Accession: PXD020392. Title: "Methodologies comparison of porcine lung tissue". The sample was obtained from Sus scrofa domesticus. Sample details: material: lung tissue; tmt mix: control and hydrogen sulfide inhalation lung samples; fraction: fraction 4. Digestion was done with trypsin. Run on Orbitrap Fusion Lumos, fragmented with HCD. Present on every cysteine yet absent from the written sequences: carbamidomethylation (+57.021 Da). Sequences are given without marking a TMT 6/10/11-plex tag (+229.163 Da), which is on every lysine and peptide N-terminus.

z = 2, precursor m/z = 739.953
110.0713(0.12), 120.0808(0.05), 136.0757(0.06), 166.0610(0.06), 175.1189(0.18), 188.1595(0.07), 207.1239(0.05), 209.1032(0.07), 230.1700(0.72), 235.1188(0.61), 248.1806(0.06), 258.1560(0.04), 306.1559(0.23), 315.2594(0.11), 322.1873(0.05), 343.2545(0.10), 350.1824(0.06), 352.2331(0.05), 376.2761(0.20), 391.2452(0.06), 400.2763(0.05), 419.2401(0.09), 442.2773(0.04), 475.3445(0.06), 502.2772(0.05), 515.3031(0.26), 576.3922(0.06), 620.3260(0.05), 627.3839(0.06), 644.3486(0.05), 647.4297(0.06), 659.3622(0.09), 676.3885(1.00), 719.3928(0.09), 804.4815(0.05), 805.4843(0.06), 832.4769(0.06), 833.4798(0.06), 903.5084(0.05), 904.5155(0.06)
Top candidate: IGDFGLATVK
Estimated confidence: 99%
Molecular formula: C63[13C]8H117N13[15N]2O18; Monoisotopic mass: 1477.8910 Da; Order not fixed by the main ion series: F4-G5
Peak labels: 120.08 F immonium, 230.17 whole tag, 315.26 a(1), 343.25 b(1), 376.28 y(1), 400.28 b(2), 475.34 y(2), 515.30 b(3), 576.39 y(3), 647.43 y(4), 719.39 b(5), 804.48 a(6), 832.48 b(6), 903.51 b(7)